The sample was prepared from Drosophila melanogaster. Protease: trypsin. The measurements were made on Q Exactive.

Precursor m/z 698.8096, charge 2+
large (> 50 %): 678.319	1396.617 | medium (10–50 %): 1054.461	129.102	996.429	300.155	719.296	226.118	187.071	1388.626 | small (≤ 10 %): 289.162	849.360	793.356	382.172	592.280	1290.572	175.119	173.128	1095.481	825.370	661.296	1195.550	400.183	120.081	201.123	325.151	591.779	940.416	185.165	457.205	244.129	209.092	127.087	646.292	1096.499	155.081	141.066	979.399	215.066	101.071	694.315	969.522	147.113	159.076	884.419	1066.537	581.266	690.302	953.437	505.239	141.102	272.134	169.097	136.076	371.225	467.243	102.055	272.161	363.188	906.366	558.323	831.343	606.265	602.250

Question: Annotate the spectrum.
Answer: y1 +R (175.119), y2 +N (289.162), y4 +YE (581.266), y5 +P (678.319), y7 +FD (940.416), y9 +GG (1054.461), y10++ +K (591.779), b2 +(ac)-GD (215.066), b4 +KG (400.183), b5 +G (457.205), b7 +FD (719.296), y2-NH3 (272.134), y5-NH3 (661.296), b3-H2O (325.151), b4-H2O (382.172), a2 (187.071), precursor-NH3++ (690.302), precursor (1396.617), internal DK (244.129), E immonium (102.055), F immonium (120.081), Y immonium (136.076)

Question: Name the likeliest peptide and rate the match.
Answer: (ac)-GDKGGFDPYENR (prob. 99%)

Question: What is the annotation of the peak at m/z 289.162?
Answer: The ion at m/z 289.162 is y2, corresponding to the last 2 residues (NR), charge 1+.

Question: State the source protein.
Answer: Amino acid transporter transmembrane domain-containing protein (FBgn 52081, Q8IQF3), residues 2 to 13 (not unique: other genes encoding it, 1).